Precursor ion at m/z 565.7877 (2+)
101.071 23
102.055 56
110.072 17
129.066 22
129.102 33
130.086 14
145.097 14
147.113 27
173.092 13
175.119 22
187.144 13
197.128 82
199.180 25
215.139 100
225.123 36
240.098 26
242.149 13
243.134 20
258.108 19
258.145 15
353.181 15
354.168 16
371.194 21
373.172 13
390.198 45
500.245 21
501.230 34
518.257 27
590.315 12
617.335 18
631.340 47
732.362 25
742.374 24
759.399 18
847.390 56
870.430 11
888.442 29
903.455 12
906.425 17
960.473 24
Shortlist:
#1 ELEQLQNEK	0.99
PTMs: none | Formula: C47H79N13O19 | Explained intensity: 64% | Backbone bonds with an ion: 6 of 8 | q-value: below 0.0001 | Order not fixed by the main ion series: E1-L2, N7-E8
Annotation: 101.071 (imm Q); 102.055 (a1); 129.102 (y1-H2O); 130.086 (y1-NH3); 147.113 (y1); 215.139 (a2); 225.123 (b2-H2O); 240.098 (EQ-H2O internal); 242.149 (QL internal); 243.134 (b2); 258.108 (EQ internal); 258.145 (y2-H2O); 354.168 (b3-H2O); 371.194 (y6-H2O²⁺); 373.172 (y3-NH3); 390.198 (y3); 500.245 (y4-H2O); 501.230 (y4-NH3); 518.257 (y4); 631.340 (y5); 742.374 (y6-NH3); 759.399 (y6); 870.430 (y7-H2O); 888.442 (y7)

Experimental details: The sample analysed here came from Drosophila melanogaster. The protease here was trypsin. Acquired on Q Exactive with HCD.